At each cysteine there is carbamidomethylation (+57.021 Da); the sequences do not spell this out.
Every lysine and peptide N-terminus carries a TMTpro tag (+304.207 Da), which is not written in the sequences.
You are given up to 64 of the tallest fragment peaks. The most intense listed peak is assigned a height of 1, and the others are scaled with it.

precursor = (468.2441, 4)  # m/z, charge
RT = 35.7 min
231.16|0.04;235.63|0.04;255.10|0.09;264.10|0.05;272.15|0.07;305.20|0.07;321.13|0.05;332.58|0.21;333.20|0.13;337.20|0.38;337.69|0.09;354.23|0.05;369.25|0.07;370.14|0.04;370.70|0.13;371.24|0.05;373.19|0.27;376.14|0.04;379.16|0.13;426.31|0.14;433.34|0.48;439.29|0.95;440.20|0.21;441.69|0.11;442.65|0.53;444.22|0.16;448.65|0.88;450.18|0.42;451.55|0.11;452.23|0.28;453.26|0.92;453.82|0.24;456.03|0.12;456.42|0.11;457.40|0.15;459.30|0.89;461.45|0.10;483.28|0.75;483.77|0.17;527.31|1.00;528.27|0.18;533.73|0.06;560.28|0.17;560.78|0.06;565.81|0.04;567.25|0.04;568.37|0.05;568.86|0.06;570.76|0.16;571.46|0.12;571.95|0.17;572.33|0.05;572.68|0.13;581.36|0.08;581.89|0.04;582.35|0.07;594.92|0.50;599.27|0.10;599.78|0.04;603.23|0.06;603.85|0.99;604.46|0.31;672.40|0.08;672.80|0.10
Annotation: y2+ 272.15, y3+ 373.19, y5+ 527.31, y9++ 453.26, y11++ 599.27, b1+ 461.45, b3++ 337.20, b5++ 483.28, b8++ 603.85, b9++ 672.40, b9+++ 448.65, y4-H2O+ 452.23, a1+ 433.34, y5+ isotope 528.27
Interpretation: RPDYEPGSHGPTPR
Confidence: 99%
Not ruled out: none
Modifications: only the fixed ones
Molecular formula: C75[13C]7H125N23[15N]2O25
Error: +1.0 ppm
Intensity explained: 45%
Backbone bonds with an ion: 7 of 13
Protein match: histidine kinase (KY5_2455, A0A291Q7K1)
Neutral mass: 1868.947 Da

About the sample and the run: Sample organism: Streptomyces formicae. Experimental condition: material: whole-cell biomass; medium: SFM agar; time: 5 days growth. The protease here was trypsin. The fragmentation method was CID, and the measurements were made on Orbitrap Eclipse. MS2 resolution: low (0.5 m/z tolerance).